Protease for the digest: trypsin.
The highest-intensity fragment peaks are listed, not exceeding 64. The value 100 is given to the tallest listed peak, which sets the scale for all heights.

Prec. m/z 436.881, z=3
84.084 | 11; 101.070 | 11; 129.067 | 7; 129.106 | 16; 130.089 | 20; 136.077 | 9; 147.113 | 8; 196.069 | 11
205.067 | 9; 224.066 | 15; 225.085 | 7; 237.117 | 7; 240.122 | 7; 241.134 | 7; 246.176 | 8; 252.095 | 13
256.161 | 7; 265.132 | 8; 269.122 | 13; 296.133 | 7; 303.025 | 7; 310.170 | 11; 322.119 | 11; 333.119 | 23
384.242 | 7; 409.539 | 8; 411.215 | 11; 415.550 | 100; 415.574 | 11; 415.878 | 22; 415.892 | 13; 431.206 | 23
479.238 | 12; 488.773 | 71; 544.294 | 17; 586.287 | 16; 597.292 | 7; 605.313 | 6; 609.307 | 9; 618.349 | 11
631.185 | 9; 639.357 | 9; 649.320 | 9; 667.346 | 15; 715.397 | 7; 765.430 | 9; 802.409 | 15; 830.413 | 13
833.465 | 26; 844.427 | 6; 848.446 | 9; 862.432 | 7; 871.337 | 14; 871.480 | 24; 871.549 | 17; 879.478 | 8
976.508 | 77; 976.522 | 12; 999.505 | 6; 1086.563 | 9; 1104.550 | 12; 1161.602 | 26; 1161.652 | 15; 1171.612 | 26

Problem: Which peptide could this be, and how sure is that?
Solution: M[+15.9949]GQPNRPTTYK (confident, 99%)

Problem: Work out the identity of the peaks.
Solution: parent-CH4SO+++ = 415.55, y8++ = 488.77, y10 = 1161.60, b3 = 333.12, parent-NH3+++ = 431.21, b3-CH4SO = 269.12, y8 = 976.52, y2 = 310.17, Imm-Q = 101.07, y9-H2O = 1086.56, Imm-Y = 136.08, b2 = 205.07, y6 = 765.43, y7 = 879.48, y1 = 147.11, y7-NH3 = 862.43

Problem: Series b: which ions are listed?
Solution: b2 and b3.